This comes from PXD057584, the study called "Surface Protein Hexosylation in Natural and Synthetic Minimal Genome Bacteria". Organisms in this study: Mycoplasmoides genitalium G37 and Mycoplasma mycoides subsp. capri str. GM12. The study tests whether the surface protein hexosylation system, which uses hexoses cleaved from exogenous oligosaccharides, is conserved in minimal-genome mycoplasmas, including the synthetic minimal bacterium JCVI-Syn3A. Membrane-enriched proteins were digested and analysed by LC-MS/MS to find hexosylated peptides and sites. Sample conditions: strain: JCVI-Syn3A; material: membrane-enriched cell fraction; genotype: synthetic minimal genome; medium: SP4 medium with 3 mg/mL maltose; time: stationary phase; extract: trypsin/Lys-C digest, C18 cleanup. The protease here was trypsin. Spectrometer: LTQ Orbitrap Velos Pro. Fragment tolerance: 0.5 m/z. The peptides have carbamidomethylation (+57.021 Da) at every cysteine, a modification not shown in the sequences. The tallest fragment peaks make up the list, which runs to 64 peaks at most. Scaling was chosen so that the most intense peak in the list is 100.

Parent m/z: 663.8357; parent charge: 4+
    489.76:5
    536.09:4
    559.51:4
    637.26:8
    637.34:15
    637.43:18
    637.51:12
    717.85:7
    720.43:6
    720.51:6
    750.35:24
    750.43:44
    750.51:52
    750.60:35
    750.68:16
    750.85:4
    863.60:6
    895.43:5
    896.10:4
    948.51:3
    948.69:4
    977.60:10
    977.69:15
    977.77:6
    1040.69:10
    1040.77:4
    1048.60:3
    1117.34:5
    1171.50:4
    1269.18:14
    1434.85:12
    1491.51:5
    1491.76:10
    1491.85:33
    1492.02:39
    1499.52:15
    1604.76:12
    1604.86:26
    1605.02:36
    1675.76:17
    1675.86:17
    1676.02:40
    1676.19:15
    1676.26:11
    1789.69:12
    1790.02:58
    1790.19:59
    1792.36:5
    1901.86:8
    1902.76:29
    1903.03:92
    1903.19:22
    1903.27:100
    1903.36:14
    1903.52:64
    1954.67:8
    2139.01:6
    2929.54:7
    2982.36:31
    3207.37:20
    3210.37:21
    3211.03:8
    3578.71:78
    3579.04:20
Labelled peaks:
* 637.43 = y5
* 750.51 = y6 +I
* 863.60 = y7 +I
* 977.69 = y8 +N
* 1048.60 = y9 +A
* 1434.85 = b13
* 717.85 = b13(2+)
* 1492.02 = b14 +G
* 1605.02 = b15 +L
* 536.09 = b15(3+)
* 1676.02 = b16 +A
* 559.51 = b16(3+)
* 1790.19 = b17 +N
* 895.43 = b17(2+)
* 1903.27 = b18 +I
* 1171.50 = b22-H2O(2+)
ID: HKQPDWDAQGSAIGLANIINDNFK
How sure: 90%
Error: +1.7 ppm | Share of listed intensity explained: 31% | Backbone bonds with an ion: 7 of 23 | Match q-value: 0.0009 | Source protein: DHHA1 domain protein (TS59_0170, A0AAE2JT28) | Measured neutral mass: 2651.314 Da | Order taken from the database: H1-I13, N20-K24